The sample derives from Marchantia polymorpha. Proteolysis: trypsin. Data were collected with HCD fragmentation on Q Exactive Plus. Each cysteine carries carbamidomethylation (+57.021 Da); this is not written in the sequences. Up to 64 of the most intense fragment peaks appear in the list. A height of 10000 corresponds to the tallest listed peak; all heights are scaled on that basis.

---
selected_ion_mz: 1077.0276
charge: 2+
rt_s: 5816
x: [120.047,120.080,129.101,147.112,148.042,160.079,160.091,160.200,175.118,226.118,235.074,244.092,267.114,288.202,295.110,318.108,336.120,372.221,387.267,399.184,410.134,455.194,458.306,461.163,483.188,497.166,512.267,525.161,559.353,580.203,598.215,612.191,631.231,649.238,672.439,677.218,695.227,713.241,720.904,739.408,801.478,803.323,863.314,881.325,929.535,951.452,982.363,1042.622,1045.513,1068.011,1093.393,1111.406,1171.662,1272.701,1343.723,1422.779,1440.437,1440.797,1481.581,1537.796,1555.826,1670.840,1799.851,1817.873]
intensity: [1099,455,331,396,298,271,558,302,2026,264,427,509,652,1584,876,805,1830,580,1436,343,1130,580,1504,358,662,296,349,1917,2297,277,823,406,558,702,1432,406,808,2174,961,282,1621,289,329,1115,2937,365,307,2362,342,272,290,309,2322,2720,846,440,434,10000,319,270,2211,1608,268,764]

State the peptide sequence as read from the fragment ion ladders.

Given a precursor m/z of 1077.0276 and a charge of 2+, the neutral mass equals 2152.041 Da.

y fragments, read from the C-terminus, starting with one water and one proton (19.018):
y1 175.118: +156.100 = R
y2 288.202: +113.084 = L/I
y3 387.267: +99.065 = V
y4 458.306: +71.039 = A
y5 559.353: +101.047 = T
y6 672.439: +113.086 = L/I
y7 801.478: +129.039 = E
y8 929.535: +128.057 = Q
y9 1042.622: +113.087 = L/I
y10 1171.662: +129.040 = E
y11 1272.701: +101.039 = T
y13 1440.797: +168.096 = a mass that would fit A + P
y14 1555.826: +115.029 = D
y15 1670.840: +115.014 = D
Step from the final y ion to the whole peptide (MH+): 482.21 = an unassigned stretch

b series, reading in from the N-terminus, initial value a proton (1.007):
b(n) 336.120: +335.113 = an unassigned stretch
b(n) 483.188: +147.068 = F
b(n) 598.215: +115.027 = D
b(n) 713.241: +115.026 = D
b(n) 881.325: +168.084 = a mass that would fit A + P

Result: [335.113 Da]FDD[168.084 Da]TELQELTAVLR, incomplete where a mass is shown. Mass does not tell L from I, so L stands for either.

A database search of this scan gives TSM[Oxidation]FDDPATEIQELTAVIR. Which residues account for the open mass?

335.113 = TSM[Oxidation] (calculated 335.115)
168.084 = PA (calculated 168.090)
Whole peptide: calculated 2152.036 Da, measured 2152.041.

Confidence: 0.99
Peak annotations: 120.080 Imm-F, 175.118 y1, 235.074 internal-SM[Oxidation], 267.114 internal-M[Oxidation]F-CO, 288.202 y2, 295.110 internal-M[Oxidation]F, 318.108 b3-H2O, 336.120 b3, 387.267 y3, 399.184 internal-PATE, 410.134 internal-M[Oxidation]FD, 455.194 a4, 458.306 y4, 483.188 b4, 497.166 internal-SM[Oxidation]FD, 512.267 internal-PATEI, 525.161 internal-M[Oxidation]FDD, 559.353 y5, 580.203 b5-H2O, 598.215 b5, 649.238 b6-CH4SO, 672.439 y6, 695.227 b6-H2O, 713.241 b6, 720.904 y13 2+, 801.478 y7, 863.314 b8-H2O, 881.325 b8, 929.535 y8, 1042.622 y9, 1068.011 precursor-H2O 2+, 1171.662 y10, 1272.701 y11, 1422.779 y13-H2O, 1440.797 y13, 1555.826 y14, 1670.840 y15